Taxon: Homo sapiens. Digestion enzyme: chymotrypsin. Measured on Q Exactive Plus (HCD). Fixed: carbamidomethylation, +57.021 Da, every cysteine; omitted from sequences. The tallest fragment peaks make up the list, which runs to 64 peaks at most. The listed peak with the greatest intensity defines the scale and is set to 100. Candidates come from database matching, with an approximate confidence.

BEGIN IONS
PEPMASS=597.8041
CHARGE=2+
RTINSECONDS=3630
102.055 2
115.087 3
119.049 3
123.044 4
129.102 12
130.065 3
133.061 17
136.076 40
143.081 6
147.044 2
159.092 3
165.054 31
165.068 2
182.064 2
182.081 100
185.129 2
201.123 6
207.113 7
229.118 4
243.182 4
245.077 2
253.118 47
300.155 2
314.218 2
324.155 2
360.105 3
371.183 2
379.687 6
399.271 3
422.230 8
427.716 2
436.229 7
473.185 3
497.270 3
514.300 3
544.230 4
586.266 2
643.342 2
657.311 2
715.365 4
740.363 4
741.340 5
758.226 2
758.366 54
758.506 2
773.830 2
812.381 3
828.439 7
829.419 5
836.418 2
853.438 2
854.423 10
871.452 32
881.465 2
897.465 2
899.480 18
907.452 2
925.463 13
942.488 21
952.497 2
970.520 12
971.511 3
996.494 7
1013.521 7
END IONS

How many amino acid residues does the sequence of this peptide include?
Residues: 10.

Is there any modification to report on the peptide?
Yes, list citrullination on R2.

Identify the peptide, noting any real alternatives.
1. KR[+0.9840]LDEDLAAY: 0.85
2. something else: 0.15

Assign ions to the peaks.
[(102.055, "imm. E"), (115.087, "int AA-CO"), (136.076, "imm. Y"), (143.081, "int AA"), (182.081, "y1"), (185.129, "int LA"), (201.123, "int LD-CO"), (229.118, "int LD"), (245.077, "int DE"), (253.118, "y2"), (300.155, "int DLA"), (324.155, "y3"), (360.105, "int DED"), (379.687, "b6^2"), (399.271, "b3"), (427.716, "b7-NH3^2"), (436.229, "b7^2"), (473.185, "int LDED"), (497.270, "b4-NH3"), (514.300, "b4"), (643.342, "b5"), (740.363, "b6-H2O"), (741.340, "b6-NH3"), (758.366, "b6"), (853.438, "b7-H2O"), (854.423, "b7-NH3"), (871.452, "b7"), (925.463, "b8-NH3"), (942.488, "b8"), (996.494, "b9-NH3"), (1013.521, "b9")]

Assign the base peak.
m/z 182.081, ion y1, the last residue (Y), charge 1+.